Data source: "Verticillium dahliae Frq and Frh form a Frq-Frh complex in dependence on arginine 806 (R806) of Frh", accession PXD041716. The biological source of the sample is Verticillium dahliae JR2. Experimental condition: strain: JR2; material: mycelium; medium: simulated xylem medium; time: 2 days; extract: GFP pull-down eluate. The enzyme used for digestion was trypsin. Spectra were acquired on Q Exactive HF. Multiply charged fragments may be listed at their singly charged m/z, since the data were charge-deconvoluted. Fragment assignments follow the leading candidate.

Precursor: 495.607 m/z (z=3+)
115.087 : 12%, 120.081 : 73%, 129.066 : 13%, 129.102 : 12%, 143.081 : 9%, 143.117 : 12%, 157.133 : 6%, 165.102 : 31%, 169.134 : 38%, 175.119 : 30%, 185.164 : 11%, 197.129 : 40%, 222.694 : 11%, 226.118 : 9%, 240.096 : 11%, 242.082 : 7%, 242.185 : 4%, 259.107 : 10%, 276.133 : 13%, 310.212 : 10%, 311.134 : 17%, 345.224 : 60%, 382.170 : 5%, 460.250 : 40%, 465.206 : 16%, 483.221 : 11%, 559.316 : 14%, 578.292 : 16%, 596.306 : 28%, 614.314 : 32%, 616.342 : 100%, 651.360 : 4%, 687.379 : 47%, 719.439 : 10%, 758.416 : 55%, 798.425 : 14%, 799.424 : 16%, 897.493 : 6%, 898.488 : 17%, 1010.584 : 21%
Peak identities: y1 +R (175.119), y3 +GL (345.224), y4 +D (460.250), y5 +V (559.316), y6 +G (616.342), y7 +A (687.379), y8 +A (758.416), b6 (614.314), b2-18 (240.096), b3-18 (311.134), b4-18 (382.170), b5-18 (483.221), b6-18 (596.306), AA-28 internal (115.087), AG internal (129.066), AA internal (143.081)
Interpretation: EQAATLIAAGVDGLR
P(correct): 0.99
Lower-ranked matches: nothing close
Modifications: none
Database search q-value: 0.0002
Taxon: Verticillium dahliae
Neutral mass: 1483.799 Da
Order not shown by the fragments: E1-L6, G13-L14